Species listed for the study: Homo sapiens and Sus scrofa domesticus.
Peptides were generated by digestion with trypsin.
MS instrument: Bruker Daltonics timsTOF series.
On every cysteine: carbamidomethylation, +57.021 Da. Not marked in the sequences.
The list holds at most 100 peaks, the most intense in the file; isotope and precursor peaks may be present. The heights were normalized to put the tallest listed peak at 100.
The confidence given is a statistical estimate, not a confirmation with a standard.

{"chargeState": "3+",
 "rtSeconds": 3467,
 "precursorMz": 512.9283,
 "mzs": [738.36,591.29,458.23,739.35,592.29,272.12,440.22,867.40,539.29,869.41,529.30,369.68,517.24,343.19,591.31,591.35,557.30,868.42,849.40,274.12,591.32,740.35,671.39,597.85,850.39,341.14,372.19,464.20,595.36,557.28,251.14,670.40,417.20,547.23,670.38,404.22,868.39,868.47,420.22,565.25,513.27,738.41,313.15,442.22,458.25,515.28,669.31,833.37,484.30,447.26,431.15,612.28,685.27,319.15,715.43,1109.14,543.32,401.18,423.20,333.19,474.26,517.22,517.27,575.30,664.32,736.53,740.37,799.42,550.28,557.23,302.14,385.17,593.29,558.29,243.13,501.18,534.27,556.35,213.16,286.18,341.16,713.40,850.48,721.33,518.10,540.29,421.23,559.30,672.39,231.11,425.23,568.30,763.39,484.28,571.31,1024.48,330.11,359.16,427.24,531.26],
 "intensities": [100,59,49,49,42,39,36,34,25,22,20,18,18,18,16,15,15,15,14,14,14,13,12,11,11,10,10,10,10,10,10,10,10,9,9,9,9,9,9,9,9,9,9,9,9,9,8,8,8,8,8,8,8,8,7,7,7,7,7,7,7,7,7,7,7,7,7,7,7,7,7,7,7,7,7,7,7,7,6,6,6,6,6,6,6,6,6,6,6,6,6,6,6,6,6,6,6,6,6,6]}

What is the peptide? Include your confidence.
SVVGDVLEFGNSWK (near certain, 99%)

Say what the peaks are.
333.19,y2
420.22,y3
534.27,y4
591.29,y5
738.36,y6
369.68,y6²⁺
867.40,y7
286.18,b3
343.19,b4
458.23,b5
557.30,b6
670.38,b7
799.42,b8
517.24,y4-NH3
721.33,y6-NH3
849.40,y7-H2O
440.22,b5-H2O
539.29,b6-H2O
529.30,a6
272.12,VGD internal
868.39,y7 M+1